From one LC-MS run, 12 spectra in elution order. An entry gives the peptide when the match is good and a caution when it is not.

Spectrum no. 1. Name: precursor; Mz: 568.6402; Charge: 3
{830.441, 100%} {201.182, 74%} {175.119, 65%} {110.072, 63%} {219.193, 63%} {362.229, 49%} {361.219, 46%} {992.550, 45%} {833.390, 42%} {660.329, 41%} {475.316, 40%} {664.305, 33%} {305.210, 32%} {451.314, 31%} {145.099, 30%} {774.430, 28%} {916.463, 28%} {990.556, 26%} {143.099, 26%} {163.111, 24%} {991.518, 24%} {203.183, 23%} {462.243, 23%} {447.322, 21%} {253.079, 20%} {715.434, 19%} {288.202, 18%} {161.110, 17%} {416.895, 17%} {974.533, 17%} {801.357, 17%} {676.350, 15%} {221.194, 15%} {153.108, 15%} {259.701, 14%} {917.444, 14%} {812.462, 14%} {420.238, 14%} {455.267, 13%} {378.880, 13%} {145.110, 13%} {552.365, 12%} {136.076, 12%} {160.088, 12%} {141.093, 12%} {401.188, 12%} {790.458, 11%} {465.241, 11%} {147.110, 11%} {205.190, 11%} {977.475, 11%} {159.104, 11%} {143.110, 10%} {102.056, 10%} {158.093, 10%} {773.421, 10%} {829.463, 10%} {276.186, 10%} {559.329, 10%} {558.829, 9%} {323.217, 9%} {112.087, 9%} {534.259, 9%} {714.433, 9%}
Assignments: {"175.12": "y1", "288.20": "y2", "664.31": "y5", "801.36": "y6", "401.19": "y6 2+", "790.46": "b4", "158.09": "y1-NH3", "773.42": "b4-NH3", "102.06": "imm(E)", "110.07": "imm(H)", "112.09": "imm(R-NH3)", "305.21": "intact tag"}
Candidates:
  K[+304.2054]LDELHSC[+57.0215]EIR [0.65]

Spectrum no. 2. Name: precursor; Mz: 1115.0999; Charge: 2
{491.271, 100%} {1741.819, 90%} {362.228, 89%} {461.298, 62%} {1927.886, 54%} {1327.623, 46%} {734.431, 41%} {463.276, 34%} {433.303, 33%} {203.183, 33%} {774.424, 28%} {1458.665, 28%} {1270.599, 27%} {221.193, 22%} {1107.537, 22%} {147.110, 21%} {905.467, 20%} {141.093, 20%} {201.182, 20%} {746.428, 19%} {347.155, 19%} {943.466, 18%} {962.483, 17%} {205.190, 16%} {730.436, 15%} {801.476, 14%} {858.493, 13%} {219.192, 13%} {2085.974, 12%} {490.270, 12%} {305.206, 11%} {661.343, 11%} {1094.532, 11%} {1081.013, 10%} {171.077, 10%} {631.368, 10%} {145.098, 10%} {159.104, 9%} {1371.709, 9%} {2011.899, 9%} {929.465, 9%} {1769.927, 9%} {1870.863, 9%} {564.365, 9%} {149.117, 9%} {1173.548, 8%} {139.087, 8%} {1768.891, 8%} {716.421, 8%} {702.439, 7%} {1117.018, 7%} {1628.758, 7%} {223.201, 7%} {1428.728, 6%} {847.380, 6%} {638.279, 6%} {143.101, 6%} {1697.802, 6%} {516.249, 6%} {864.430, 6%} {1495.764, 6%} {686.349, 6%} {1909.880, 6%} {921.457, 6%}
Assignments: {"564.37": "y2", "734.43": "y4", "1371.71": "y11", "686.35": "y11 2+", "1428.73": "y12", "1768.89": "y16", "362.23": "b1", "461.30": "b2", "631.37": "b4", "730.44": "b5", "801.48": "b6", "858.49": "b7", "1495.76": "b14", "716.42": "y4-H2O", "433.30": "a2", "702.44": "a5"}
Candidates:
  [+304.2054]-GVP[+15.9949]GVAGPP[+15.9949]GPSGEP[+15.9949]GP[+15.9949]K[+304.2054] [0.35]

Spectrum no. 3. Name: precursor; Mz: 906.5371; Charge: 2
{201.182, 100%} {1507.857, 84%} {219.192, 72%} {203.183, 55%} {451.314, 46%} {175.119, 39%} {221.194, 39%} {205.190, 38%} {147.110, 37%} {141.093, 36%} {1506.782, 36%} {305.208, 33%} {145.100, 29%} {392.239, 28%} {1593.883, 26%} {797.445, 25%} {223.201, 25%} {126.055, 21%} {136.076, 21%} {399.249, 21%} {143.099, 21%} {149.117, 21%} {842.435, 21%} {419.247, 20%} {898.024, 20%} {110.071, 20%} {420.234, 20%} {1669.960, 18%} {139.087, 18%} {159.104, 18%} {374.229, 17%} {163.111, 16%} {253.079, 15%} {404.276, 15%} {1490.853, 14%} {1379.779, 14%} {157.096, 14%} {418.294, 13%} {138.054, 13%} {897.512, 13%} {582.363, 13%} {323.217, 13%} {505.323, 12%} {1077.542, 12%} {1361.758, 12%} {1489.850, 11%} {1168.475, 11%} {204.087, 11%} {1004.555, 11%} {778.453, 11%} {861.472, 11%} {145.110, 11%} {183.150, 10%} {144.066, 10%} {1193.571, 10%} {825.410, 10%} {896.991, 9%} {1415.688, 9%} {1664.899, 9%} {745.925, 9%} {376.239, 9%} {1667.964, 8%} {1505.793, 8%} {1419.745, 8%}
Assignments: {"451.31": "y1", "582.36": "y2", "392.24": "b1", "778.45": "b4", "1004.56": "b6", "1361.76": "b9", "898.02": "p-NH3 2+"}
Candidates:
  [+304.2054]-SVMRPELIMK[+304.2054] [0.65]

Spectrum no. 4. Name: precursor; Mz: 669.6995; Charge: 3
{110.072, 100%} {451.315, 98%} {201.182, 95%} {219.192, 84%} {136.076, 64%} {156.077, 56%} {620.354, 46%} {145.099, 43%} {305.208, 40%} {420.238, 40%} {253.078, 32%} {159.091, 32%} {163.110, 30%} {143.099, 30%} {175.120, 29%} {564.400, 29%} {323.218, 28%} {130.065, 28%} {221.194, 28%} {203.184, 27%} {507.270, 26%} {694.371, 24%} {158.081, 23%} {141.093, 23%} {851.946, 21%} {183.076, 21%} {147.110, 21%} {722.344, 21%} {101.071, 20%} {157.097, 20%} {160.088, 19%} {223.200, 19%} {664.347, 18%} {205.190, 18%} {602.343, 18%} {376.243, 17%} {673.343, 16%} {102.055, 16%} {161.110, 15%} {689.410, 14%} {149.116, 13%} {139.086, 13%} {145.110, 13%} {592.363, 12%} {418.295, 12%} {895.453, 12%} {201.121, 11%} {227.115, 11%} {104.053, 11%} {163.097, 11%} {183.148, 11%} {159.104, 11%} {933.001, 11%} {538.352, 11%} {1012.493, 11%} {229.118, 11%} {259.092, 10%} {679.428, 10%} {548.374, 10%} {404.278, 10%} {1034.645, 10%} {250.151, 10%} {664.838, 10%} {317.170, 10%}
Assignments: {"451.32": "y1", "564.40": "y2", "679.43": "y3", "694.37": "y9 2+", "420.24": "b1", "507.27": "b2", "620.35": "b3", "602.34": "b3-H2O", "592.36": "a3", "136.08": "imm(Y)"}
Candidates:
  [+304.2054]-DSLPPYTVEDLK[+304.2054] plus a sodium ion in place of a proton (+21.982 Da), site not determined [0.90]

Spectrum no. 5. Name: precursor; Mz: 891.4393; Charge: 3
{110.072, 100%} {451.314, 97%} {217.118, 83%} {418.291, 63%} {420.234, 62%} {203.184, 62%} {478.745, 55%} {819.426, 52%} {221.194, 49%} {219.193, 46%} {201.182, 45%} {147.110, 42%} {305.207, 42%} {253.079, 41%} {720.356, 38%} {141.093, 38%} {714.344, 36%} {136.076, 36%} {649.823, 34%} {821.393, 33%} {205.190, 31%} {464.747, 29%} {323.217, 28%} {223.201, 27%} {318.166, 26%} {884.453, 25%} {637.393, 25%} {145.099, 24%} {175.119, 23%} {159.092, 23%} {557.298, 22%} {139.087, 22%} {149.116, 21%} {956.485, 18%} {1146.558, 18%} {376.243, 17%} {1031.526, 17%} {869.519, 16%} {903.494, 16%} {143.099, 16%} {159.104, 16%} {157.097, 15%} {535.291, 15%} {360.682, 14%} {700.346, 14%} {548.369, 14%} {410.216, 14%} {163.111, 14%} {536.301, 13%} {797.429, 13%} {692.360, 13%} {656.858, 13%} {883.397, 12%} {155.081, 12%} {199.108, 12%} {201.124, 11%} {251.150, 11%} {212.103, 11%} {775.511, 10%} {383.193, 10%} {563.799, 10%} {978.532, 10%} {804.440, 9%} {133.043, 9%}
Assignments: {"451.31": "y1", "637.39": "y2", "797.43": "y3", "884.45": "y4", "1031.53": "y5", "1146.56": "y6", "420.23": "b1", "557.30": "b2", "720.36": "b3", "360.68": "b3 2+", "819.43": "b4", "410.22": "b4 2+", "956.49": "b5", "478.75": "b5 2+", "535.29": "b6 2+", "563.80": "b7 2+", "649.82": "b9 2+", "714.34": "b10 2+", "821.39": "b12 2+", "692.36": "a3", "251.15": "internal HL", "110.07": "imm(H)", "133.04": "imm(C(cam))", "136.08": "imm(Y)", "159.09": "imm(W)"}
Candidates:
  [+304.2054]-DHYVHLGGDEVDFSC[+57.0215]WK[+304.2054] [0.99]

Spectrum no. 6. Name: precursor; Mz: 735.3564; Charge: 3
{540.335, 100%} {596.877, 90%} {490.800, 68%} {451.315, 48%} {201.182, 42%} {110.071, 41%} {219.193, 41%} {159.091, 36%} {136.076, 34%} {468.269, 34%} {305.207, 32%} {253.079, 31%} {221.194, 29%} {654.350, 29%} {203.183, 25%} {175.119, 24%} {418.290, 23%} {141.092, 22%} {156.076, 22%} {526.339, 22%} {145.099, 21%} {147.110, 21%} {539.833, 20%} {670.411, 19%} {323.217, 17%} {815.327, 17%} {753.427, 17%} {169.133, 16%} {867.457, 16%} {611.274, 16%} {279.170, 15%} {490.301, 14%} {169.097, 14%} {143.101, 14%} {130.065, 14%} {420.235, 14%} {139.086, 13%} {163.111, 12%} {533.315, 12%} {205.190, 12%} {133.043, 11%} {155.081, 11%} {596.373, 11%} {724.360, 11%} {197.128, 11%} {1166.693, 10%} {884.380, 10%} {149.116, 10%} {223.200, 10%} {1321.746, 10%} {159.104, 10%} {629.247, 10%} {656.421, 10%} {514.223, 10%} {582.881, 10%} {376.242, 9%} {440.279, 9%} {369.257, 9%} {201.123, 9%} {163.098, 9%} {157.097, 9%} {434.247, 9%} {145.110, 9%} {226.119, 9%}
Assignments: {"156.08": "y1", "514.22": "y4", "629.25": "y5", "815.33": "y6", "468.27": "b1", "654.35": "b2", "753.43": "b3", "867.46": "b4", "440.28": "a1", "226.12": "internal PAG", "110.07": "imm(H)", "136.08": "imm(Y)", "159.09": "imm(W)"}
Candidates:
  [+304.2054]-YWVNTPAGPVWDTQEH [0.75]

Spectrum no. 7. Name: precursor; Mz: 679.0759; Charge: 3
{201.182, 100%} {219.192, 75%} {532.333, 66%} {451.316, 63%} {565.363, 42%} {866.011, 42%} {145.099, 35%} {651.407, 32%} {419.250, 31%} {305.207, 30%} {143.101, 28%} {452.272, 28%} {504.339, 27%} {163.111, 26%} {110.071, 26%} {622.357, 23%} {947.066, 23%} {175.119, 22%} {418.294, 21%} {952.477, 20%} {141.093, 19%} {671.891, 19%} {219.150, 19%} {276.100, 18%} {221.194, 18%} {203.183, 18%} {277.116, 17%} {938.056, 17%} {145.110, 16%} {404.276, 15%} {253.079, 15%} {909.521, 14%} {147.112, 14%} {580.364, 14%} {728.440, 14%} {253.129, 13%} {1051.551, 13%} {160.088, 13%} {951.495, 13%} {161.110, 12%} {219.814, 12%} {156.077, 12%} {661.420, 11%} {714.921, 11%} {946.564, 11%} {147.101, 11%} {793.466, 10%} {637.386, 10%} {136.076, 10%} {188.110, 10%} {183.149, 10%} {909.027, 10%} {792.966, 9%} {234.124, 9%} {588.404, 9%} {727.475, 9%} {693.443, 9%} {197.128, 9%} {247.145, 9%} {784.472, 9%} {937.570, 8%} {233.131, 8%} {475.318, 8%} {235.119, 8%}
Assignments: {"451.32": "y1", "580.36": "y2", "693.44": "y3", "475.32": "b2", "588.40": "b3", "622.36": "b8 2+", "671.89": "b9 2+", "728.44": "b10 2+", "792.97": "b11 2+", "452.27": "y5-H2O 2+", "727.48": "b4-NH3", "793.47": "b11 2+ isotope"}
Candidates:
  [+304.2054]-GLIRPIC[+57.0215]EVLEK[+304.2054] [0.98]

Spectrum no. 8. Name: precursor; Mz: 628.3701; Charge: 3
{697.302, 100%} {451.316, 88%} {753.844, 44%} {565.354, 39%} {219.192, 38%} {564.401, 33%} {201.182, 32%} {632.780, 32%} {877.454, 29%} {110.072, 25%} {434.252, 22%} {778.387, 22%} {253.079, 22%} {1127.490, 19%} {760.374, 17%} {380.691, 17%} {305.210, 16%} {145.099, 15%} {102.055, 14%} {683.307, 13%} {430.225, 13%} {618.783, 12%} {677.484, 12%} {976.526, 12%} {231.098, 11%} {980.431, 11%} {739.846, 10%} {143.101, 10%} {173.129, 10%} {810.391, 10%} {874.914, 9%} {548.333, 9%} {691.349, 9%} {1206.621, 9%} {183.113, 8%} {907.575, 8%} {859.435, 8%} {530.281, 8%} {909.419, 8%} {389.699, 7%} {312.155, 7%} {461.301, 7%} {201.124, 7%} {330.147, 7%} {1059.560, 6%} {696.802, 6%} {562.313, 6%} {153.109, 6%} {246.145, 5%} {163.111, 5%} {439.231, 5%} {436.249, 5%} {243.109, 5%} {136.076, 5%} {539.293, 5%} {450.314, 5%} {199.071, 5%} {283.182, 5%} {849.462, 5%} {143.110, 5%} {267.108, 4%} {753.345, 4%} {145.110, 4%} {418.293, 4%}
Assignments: {"451.32": "y1", "564.40": "y2", "677.48": "y3", "907.58": "y5", "434.25": "b1", "562.31": "b2", "691.35": "b3", "778.39": "b4", "877.45": "b5", "976.53": "b6", "1206.62": "b8", "760.37": "b4-H2O", "859.44": "b5-H2O", "1059.56": "b7-H2O", "849.46": "a5", "102.06": "imm(E)", "305.21": "intact tag"}
Candidates:
  [+304.2054]-EQESVVTELLK[+304.2054] [0.99]

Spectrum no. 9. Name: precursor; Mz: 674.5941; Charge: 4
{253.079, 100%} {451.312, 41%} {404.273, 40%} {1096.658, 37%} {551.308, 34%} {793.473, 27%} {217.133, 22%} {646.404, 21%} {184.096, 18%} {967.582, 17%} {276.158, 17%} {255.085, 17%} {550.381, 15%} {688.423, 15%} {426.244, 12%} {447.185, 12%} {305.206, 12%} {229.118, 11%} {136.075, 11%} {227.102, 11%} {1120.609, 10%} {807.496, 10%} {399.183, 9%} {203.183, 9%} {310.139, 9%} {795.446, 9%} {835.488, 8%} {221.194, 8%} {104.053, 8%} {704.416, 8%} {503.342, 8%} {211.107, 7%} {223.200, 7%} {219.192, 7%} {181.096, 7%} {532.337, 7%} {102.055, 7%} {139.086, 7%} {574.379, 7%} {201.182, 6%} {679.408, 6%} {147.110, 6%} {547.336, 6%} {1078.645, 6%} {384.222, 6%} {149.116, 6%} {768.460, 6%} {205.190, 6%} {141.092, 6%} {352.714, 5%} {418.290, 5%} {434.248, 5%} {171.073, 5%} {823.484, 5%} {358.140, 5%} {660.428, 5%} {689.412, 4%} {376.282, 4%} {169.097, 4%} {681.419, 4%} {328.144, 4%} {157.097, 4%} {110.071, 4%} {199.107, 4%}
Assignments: {"451.31": "y1", "550.38": "y2", "681.42": "y3", "768.46": "y4", "404.27": "b1", "551.31": "b2", "795.45": "b4", "376.28": "a1", "358.14": "internal PEM", "447.19": "internal PSFD", "102.06": "imm(E)", "104.05": "imm(M)"}
Candidates:
  [+304.2054]-VM[+15.9949]PFPEMPSFDVTESMVK[+304.2054] [0.90]

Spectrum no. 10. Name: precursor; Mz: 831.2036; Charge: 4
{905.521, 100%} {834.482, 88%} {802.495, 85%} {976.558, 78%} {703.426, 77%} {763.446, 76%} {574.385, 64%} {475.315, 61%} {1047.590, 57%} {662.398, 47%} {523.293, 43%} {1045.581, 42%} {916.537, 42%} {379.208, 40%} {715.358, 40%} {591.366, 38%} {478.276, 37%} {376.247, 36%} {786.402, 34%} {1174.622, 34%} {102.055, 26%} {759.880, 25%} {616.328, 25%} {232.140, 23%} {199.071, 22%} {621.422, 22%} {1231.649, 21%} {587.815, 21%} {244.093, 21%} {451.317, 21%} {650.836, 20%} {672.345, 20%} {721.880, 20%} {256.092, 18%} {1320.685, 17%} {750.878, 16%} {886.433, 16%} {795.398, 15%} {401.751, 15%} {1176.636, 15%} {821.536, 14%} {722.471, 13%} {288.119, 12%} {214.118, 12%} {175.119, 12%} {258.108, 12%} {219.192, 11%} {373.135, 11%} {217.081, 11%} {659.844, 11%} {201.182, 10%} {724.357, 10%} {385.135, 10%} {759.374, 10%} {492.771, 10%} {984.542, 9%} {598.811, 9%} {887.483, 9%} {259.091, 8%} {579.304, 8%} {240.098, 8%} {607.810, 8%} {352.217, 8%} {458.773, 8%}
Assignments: {"451.32": "y1", "621.42": "y3", "722.47": "y4", "821.54": "y5", "984.54": "b7", "492.77": "b7 2+", "598.81": "b9 2+", "672.35": "b10 2+", "721.88": "b11 2+", "786.40": "b12 2+", "886.43": "b14-H2O 2+", "102.06": "imm(E)"}
Candidates:
  [+304.2054]-SAIHAEAPDFVEMSVEQEILVTGIK[+304.2054] [0.90]

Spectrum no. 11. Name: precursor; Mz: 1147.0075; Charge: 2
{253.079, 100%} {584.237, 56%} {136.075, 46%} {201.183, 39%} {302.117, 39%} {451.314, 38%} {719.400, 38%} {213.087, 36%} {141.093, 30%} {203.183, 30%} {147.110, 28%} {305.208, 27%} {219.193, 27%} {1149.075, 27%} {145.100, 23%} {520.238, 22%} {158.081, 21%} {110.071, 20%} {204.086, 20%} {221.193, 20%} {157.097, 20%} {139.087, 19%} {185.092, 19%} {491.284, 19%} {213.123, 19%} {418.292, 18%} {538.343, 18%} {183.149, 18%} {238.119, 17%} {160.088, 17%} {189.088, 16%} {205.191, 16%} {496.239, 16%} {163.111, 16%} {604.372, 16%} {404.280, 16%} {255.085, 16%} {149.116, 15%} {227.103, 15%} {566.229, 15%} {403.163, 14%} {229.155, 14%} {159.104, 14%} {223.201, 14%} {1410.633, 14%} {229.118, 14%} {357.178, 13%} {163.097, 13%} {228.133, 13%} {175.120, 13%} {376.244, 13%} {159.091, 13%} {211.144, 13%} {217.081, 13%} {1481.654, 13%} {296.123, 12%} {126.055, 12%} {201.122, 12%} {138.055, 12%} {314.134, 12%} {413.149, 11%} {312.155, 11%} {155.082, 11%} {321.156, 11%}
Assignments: {"584.24": "y5", "491.28": "b1", "604.37": "b2", "719.40": "b3", "1410.63": "b8", "1481.65": "b9", "566.23": "y5-H2O", "136.08": "imm(Y)", "159.09": "imm(W)"}
Candidates:
  [+304.2054]-WLDWC[+57.0215]DTEAVEP[+15.9949]GMTY [0.40]
  [+304.2054]-WLDWC[+57.0215]DTEAVEPGM[+15.9949]TY [0.25]
The doubt is over which residue is modified.

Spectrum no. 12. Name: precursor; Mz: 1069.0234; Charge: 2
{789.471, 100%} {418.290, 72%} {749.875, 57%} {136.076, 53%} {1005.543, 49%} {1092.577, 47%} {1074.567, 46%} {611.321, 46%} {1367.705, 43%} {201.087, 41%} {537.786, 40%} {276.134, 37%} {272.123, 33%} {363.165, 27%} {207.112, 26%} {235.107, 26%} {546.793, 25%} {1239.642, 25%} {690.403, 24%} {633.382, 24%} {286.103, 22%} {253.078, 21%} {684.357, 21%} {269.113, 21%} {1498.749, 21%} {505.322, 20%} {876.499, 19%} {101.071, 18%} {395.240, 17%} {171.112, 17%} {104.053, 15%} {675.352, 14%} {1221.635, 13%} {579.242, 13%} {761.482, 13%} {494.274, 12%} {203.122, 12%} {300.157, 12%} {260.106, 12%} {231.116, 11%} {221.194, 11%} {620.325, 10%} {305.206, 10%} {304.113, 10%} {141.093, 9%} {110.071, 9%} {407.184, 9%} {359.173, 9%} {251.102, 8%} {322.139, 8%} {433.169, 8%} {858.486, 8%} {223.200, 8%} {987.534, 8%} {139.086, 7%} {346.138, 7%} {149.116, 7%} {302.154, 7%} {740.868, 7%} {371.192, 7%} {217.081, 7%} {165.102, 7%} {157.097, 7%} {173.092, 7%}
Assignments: {"269.11": "y2", "418.29": "b1", "505.32": "b2", "633.38": "b3", "690.40": "b4", "789.47": "b5", "876.50": "b6", "1005.54": "b7", "1092.58": "b8", "1239.64": "b9", "1367.71": "b10", "1498.75": "b11", "251.10": "y2-H2O", "322.14": "y3-H2O", "858.49": "b6-H2O", "987.53": "b7-H2O", "1074.57": "b8-H2O", "1221.64": "b9-H2O", "157.10": "internal GV", "171.11": "internal VA", "173.09": "internal AE-CO", "201.09": "internal AE", "203.12": "internal MV-CO", "207.11": "internal SF-CO", "217.08": "internal SE", "231.12": "internal MV", "235.11": "internal SF", "260.11": "internal QM", "272.12": "internal AEA", "276.13": "internal FQ", "286.10": "internal SES-H2O", "304.11": "internal SES", "359.17": "internal QMV", "363.17": "internal SFQ", "371.19": "internal VAEA", "101.07": "imm(Q)", "104.05": "imm(M)", "136.08": "imm(Y)"}
Candidates:
  [+304.2054]-LSQGVSESFQMVAEAYS [0.99]

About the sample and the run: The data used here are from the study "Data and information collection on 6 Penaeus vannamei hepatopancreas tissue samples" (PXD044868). In terms of species, the sample is from Penaeus vannamei. The sample: material: hepatopancreas; treatment: white spot syndrome virus infection; time: 12 h post infection. Protease for the digest: trypsin. The instrument used was Q Exactive HF.